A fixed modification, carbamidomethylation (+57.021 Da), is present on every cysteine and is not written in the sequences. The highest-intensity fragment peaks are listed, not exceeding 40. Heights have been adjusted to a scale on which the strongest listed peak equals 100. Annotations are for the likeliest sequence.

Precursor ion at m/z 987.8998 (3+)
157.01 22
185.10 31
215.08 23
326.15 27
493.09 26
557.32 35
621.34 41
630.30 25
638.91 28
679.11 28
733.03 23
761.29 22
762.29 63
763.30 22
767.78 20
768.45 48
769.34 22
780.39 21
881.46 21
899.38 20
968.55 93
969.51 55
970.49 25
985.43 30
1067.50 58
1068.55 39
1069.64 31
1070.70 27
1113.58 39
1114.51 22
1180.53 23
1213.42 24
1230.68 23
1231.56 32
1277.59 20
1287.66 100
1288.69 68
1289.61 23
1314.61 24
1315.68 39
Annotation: none
Best candidate: unassigned
Precursor neutral mass: 2960.678 Da

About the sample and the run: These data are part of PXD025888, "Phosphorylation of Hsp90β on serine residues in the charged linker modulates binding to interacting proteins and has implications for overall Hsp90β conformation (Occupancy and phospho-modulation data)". This one is from Homo sapiens. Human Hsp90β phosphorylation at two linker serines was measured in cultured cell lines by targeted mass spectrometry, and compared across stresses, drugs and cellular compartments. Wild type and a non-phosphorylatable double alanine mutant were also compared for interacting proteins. The measurements were made on Orbitrap Fusion. Fragment tolerance: 0.5 m/z.